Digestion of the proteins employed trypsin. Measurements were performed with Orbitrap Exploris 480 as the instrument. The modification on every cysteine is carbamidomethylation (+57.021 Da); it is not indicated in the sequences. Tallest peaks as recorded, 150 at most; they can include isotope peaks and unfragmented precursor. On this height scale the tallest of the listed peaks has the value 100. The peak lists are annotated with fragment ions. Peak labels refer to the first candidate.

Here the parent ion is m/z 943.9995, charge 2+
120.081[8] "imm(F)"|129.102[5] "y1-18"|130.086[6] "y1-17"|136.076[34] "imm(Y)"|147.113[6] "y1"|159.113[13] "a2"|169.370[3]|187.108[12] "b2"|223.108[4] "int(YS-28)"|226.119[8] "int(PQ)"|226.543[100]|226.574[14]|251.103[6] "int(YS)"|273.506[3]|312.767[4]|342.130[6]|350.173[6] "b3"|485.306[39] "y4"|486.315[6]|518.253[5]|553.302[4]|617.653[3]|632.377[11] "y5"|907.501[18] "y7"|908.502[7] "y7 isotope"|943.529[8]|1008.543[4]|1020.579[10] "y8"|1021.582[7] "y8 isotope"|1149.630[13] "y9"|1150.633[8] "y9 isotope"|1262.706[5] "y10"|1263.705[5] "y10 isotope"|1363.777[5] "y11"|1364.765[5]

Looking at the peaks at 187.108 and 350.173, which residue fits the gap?
Gap 163.065: tyrosine (Y), residue mass 163.063.

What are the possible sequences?
SVYSSTLEIFQFPQIK (0.99)